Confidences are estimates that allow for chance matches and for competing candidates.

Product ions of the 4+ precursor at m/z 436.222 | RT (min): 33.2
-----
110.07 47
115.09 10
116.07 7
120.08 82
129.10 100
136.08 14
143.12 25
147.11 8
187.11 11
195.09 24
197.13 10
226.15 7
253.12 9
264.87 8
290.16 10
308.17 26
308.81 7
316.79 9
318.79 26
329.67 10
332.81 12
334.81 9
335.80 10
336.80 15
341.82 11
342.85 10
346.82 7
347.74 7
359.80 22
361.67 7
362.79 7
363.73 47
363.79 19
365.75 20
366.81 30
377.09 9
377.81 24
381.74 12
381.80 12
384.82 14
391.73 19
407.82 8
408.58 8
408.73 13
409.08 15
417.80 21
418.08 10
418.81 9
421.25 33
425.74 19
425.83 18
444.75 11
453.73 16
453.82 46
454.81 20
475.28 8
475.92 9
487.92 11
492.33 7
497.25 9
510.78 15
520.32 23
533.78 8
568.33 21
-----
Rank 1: HGLLVKQEDM[Oxidation]KGHFS
Assignment confidence: fairly confident, 90%
Could also be: -
Mods: oxidation on M10
Monoisotopic mass: 1740.8617 Da
Bonds covered: 6 of 14
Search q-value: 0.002
From protein: Alpha-2-macroglobulin (A2M, P01023)
Location: 511-525
Species: Homo sapiens
Observed mass: 1740.859 Da
Order not fixed by the main ion series: H1-G2, K6-D9, M10-H13, F14-S15
Marked peaks:
immonium H: 110.07
immonium F: 120.08
b2: 195.09
y2: 253.12
b3-H2O: 290.16
b3: 308.17
y6-CH4SO++: 329.67
y6++: 361.67
b4: 421.25
b8-NH3++: 444.75
a5: 492.33
b13+++: 497.25
b9++: 510.78
b5: 520.32

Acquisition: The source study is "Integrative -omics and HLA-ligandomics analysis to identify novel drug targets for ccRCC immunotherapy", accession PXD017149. Organism(s): Homo sapiens. No protease was used to prepare these peptides. Fragmentation: HCD; instrument: LTQ Orbitrap.